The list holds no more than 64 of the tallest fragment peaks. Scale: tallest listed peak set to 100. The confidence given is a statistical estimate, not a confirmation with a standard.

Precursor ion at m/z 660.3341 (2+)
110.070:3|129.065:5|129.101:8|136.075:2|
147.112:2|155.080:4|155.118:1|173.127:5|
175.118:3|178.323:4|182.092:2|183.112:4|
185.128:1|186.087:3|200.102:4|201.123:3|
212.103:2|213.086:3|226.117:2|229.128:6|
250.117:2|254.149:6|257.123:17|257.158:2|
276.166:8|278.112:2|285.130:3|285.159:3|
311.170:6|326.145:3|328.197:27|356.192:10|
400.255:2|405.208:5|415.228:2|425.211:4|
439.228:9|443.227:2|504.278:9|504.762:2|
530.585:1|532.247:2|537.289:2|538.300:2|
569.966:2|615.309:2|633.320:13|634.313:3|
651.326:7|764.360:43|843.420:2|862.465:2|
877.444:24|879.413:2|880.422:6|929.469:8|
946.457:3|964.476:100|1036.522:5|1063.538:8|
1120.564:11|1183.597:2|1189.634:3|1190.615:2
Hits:
1. AGAGVSIMEVETR, probability 0.99
PTMs: none
Formula: C54H94N16O20S
Precursor error: -1.1 ppm
Bond coverage: 11 of 12
Measured neutral mass: 1318.654 Da
Fragment matches:
b2	129.065
int SI-CO	173.127
y1	175.118
b3-H2O	182.092
int SI-H2O	183.112
int GAG	186.087
b3	200.102
int SI	201.123
a4	229.128
b4	257.123
y2	276.166
a5	328.197
b5	356.192
y3	405.208
a6	415.228
b6-H2O	425.211
y7++	439.228
b6	443.227
y4	504.278
b7-H2O	538.300
y5-H2O	615.309
y5	633.320
prec-H2O++	651.326
y6	764.360
y7	877.444
y8-H2O	946.457
y8	964.476
y9	1063.538
y10	1120.564

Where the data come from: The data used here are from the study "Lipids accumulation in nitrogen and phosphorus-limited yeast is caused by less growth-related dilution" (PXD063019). Species listed for the study: Yarrowia lipolytica and Rhodotorula toruloides. Conditions of this sample: strain: IFO0880; material: cells; method: label-free data-dependent acquisition, Orbitrap Fusion Lumos. Peptides were produced with trypsin as the protease. Fragmentation technique: HCD.